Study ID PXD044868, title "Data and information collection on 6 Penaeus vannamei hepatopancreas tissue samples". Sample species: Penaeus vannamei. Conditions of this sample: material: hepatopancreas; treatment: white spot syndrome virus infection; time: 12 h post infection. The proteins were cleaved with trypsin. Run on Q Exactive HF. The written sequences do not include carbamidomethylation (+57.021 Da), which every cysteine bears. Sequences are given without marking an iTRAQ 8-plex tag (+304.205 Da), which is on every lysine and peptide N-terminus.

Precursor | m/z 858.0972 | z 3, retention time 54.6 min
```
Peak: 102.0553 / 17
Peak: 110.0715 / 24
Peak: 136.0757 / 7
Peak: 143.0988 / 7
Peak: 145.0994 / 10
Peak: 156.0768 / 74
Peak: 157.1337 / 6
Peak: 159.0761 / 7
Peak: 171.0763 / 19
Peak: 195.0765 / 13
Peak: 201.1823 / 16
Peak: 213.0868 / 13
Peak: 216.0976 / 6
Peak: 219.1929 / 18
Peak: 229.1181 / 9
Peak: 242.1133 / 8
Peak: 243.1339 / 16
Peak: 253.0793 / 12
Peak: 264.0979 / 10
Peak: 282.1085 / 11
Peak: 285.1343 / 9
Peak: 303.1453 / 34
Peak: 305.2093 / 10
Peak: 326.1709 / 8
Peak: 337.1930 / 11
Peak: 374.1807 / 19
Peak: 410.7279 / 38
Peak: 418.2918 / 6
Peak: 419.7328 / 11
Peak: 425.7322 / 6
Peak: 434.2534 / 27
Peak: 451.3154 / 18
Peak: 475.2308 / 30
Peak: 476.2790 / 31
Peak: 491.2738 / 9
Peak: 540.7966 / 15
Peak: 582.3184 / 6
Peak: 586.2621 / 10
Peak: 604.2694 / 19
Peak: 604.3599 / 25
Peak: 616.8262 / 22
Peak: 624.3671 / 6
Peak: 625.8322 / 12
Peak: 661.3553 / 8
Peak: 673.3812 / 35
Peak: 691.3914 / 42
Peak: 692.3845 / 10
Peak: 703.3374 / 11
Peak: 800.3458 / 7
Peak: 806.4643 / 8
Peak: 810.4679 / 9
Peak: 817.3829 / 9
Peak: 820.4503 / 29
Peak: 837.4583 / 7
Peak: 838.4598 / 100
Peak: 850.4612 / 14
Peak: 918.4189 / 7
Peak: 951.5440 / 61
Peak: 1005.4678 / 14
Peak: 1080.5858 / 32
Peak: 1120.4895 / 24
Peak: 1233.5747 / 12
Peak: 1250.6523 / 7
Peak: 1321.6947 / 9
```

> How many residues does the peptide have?
21 amino acid residues.

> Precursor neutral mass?
Neutral mass: 2571.270 Da; formula: (m/z − 1.00728) × 3.

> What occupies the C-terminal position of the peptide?
H = histidine.

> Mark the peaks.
{"y1 +H": 156.0768, "y2 +F": 303.1453, "y3 +A": 374.1807, "y4 +T": 475.2308, "y5 +E": 604.2694, "y6 +V": 703.3374, "y7 +N": 817.3829, "y8 +T": 918.4189, "y9 +S": 1005.4678, "y10 +D": 1120.4895, "y11 +L": 1233.5747, "b1 +E": 434.2534, "b2 +G": 491.2738, "b3 +L": 604.3599, "b4 +S": 691.3914, "b5 +F": 838.4598, "b6 +I": 951.5440, "b7 +E": 1080.5858, "y2-18": 285.1343, "y5-18": 586.2621, "b4-18": 673.3812, "b5-18": 820.4503, "b9-18": 1250.6523, "b10-18": 1321.6947, "a5": 810.4679, "SA internal": 159.0761, "TN internal": 216.0976, "LD internal": 229.1181, "IE internal": 243.1339, "imm E": 102.0553, "imm H": 110.0715}

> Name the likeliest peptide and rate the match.
- EGLSFIETSALDSTNVETAFH, probability 99%

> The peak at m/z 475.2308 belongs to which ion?
The m/z 475.2308 peak is y4, meaning the last 4 residues (TAFH), charge 1+.

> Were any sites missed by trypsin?
None present.